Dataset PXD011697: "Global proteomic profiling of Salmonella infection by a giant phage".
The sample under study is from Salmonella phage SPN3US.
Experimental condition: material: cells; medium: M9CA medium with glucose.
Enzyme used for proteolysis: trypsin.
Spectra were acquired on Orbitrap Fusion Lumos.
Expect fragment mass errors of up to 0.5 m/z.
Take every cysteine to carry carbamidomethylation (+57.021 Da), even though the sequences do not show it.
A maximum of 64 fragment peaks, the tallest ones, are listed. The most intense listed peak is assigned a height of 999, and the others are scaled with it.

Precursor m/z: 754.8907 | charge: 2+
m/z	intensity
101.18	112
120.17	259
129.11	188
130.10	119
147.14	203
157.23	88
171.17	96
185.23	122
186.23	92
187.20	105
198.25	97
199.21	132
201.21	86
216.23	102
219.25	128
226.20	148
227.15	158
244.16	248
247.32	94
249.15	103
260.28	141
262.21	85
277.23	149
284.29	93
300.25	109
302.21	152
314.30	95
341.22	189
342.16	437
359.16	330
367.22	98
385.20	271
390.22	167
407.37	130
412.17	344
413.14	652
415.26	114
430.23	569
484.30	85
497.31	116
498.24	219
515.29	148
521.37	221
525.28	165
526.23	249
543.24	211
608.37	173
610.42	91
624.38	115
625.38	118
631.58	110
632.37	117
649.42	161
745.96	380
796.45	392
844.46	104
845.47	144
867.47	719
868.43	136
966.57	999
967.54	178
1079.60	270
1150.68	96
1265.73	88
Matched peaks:
  147.14 y1 +K
  260.28 y2 +I
  407.37 y3 +F
  521.37 y4 +N
  649.42 y5 +Q
  796.45 y6 +F
  867.47 y7 +A
  966.57 y8 +V
  1079.60 y9 +I
  1150.68 y10 +A
  1265.73 y11 +D
  244.16 b2 +QD
  359.16 b3 +D
  430.23 b4 +A
  543.24 b5 +I
  129.11 y1-H2O
  390.22 y3-NH3
  632.37 y5-NH3
  226.20 b2-H2O
  227.15 b2-NH3
  341.22 b3-H2O
  342.16 b3-NH3
  412.17 b4-H2O
  413.14 b4-NH3
  525.28 b5-H2O
  526.23 b5-NH3
  101.18 a1
  515.29 a5
  624.38 b6-H2O or y11-H2O 2+
  745.96 parent-H2O 2+
  120.17 immonium F
  868.43 y7 isotope
  967.54 y8 isotope
Assignment: QDDAIVAFQNFIK (almost certain, 99%)
PTMs: none | Monoisotopic mass: 1507.7671 Da | Matched intensity: 71% | Measured neutral mass: 1507.767 Da | Order not shown by the fragments: Q1-D2